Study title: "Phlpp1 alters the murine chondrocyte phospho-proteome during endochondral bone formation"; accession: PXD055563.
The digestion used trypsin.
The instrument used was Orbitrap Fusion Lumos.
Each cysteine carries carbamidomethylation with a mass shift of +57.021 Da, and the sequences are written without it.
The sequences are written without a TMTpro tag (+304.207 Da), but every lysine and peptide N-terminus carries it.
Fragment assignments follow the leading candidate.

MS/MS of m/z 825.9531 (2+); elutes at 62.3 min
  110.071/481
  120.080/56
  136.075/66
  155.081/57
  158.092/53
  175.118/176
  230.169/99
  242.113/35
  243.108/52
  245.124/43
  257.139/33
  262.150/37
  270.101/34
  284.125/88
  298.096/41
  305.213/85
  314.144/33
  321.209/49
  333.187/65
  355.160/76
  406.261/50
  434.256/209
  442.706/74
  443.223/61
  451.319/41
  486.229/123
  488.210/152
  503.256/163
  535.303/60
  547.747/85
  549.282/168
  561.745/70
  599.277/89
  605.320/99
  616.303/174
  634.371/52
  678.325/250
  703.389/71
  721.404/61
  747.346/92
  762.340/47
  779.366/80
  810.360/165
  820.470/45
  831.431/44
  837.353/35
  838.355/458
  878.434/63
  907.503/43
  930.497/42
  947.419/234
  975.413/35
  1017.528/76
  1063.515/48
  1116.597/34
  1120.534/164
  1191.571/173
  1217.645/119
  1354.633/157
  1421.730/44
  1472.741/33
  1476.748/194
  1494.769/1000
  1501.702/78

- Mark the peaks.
  - 434.256: b1
- 175.118: y1
- 503.256: y5
- 486.229: y5-NH3
- 1217.645: y12
- 305.213: whole tag
- 1017.528: y10
- 703.389: b4-H2O
- 721.404: b4
- 535.303: b2
- 158.092: y1-NH3
- 634.371: b3
- 406.261: a1
- 820.470: b5
- 831.431: y8
- 245.124: y2-NH3
- 907.503: b6
- 930.497: y9
- 262.150: y2
- 242.113: int(PGS)
- 1116.597: y11

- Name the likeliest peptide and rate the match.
  ETVSVSLQPGSSR
Probability: 99%

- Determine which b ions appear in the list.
  b1, b2, b3, b4, b5 and b6.